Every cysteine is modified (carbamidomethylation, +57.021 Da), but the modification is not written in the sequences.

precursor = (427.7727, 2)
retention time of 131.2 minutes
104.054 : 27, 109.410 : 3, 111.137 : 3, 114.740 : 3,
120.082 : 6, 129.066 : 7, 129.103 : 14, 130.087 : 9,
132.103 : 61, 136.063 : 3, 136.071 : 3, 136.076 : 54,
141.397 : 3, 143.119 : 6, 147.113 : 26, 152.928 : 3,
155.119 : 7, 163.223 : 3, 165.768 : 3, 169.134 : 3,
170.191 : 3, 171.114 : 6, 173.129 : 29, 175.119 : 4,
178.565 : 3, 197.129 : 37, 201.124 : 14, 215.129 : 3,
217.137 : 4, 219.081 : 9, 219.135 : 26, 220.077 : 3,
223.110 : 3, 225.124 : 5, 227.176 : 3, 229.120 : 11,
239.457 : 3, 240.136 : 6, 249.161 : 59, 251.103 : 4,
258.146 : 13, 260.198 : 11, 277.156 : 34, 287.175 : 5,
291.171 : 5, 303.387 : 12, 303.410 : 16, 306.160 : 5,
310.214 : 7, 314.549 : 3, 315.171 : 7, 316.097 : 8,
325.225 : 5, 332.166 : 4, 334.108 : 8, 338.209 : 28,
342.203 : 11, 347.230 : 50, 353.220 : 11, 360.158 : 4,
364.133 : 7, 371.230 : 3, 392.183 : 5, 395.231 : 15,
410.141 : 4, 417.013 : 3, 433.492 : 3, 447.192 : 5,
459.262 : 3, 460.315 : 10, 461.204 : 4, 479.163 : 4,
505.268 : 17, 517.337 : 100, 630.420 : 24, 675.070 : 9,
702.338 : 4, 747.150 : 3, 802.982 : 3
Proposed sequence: (pyro)-QILGLSLK
Match confidence: very strong
PTMs: cyclisation to pyroglutamate on the N-terminus
Formula: C40H71N9O11
Calculated mass: 853.5273 Da
Explained intensity: 38%
Bond coverage: 6 of 7
Observed mass: 853.531 Da
Order not shown by the fragments: Q1-I2
What each peak is: {"129.103": "y1-H2O", "130.087": "y1-NH3", "147.113": "y1", "197.129": "a2", "225.124": "b2", "240.136": "int(GLS-H2O)", "258.146": "int(GLS)", "260.198": "y2", "310.214": "a3", "338.209": "b3", "347.230": "y3", "371.230": "int(LGLS)", "395.231": "b4", "460.315": "y4", "517.337": "y5", "630.420": "y6"}

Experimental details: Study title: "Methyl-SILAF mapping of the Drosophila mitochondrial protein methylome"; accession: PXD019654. Source organism: Drosophila melanogaster. Digestion protease: trypsin. Fragmented by HCD.